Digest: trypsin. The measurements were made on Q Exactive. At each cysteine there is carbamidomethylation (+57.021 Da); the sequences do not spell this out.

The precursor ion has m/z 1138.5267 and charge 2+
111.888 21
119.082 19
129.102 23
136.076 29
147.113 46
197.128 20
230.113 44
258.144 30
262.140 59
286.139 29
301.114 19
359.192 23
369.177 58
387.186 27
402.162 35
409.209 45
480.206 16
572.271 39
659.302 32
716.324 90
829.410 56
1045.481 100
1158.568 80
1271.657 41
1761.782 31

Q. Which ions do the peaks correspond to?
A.
1045.481  y9
716.324  y6
1158.568  y10
262.140  y2
369.177  b4-H2O
829.410  y7
147.113  y1
409.209  y3
230.113  internal TQ
1271.657  y11
572.271  b6
402.162  internal TQGD
659.302  y5
1761.782  y16
258.144  a3
136.076  immonium Y
286.139  b3
387.186  b4
129.102  y1-H2O
359.192  a4
301.114  internal QGD

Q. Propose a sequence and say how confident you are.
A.
1. N[+0.9840]GITQGDCSAIISELGSYFDK [fairly confident, 95%]

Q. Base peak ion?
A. m/z 1045.481 is due to y9, that is, the last 9 residues (SELGSYFDK), charge 1+.

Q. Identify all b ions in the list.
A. b3, b4 and b6.